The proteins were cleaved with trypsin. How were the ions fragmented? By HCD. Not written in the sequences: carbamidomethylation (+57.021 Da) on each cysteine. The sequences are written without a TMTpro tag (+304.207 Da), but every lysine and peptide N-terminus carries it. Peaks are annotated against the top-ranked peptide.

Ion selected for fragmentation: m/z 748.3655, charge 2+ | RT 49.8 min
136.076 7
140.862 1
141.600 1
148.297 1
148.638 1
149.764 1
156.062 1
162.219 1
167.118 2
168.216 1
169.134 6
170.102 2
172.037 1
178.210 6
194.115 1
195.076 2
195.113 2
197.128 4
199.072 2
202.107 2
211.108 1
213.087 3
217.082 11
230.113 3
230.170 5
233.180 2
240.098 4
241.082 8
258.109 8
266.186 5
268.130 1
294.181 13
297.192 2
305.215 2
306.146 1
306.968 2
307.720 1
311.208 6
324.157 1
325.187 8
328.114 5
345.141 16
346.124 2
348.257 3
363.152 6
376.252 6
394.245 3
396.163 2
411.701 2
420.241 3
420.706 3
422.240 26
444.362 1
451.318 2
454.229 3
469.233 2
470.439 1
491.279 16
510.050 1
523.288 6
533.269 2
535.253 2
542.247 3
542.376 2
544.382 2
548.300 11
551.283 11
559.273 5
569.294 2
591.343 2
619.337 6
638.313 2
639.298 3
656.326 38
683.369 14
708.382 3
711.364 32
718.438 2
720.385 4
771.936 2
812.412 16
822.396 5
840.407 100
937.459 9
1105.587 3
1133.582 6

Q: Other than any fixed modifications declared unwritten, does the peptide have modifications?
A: No, nothing to report.

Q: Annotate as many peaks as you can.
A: 840.407 -> b5, 656.326 -> y6, 711.364 -> b4, 422.240 -> internal PPVQ, 812.412 -> a5, 345.141 -> y3-H2O, 491.279 -> b2, 683.369 -> a4, 294.181 -> internal PPV, 217.082 -> y2-H2O, 551.283 -> internal PPVQE, 548.300 -> b3, 937.459 -> b6, 325.187 -> internal PVQ, 258.109 -> internal QE, 136.076 -> imm(Y), 169.134 -> internal PV-CO, 376.252 -> b1, 363.152 -> y3, 1133.582 -> b8, 559.273 -> y5, 822.396 -> b5-H2O, 240.098 -> internal QE-H2O, 197.128 -> internal PV, 639.298 -> y6-NH3, 230.113 -> internal QE-CO, 1105.587 -> a8, 454.229 -> internal PVQE, 348.257 -> a1, 542.247 -> y5-NH3, 305.215 -> intact tag, 638.313 -> y6-H2O, 167.118 -> internal PP-CO, 195.113 -> internal PP, 346.124 -> y3-NH3, 306.146 -> internal EPP-H2O, 324.157 -> internal EPP

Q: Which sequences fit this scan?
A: {"ADGYEPPVQES": 0.99}

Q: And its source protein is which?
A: Small ribosomal subunit protein eS1 (Rps3a, P97351), residues 253 to 263 (not unique: other genes encoding it, 1).

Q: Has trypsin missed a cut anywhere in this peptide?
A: Missed cleavages: none.

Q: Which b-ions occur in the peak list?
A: b1, b2, b3, b4, b5, b6 and b8.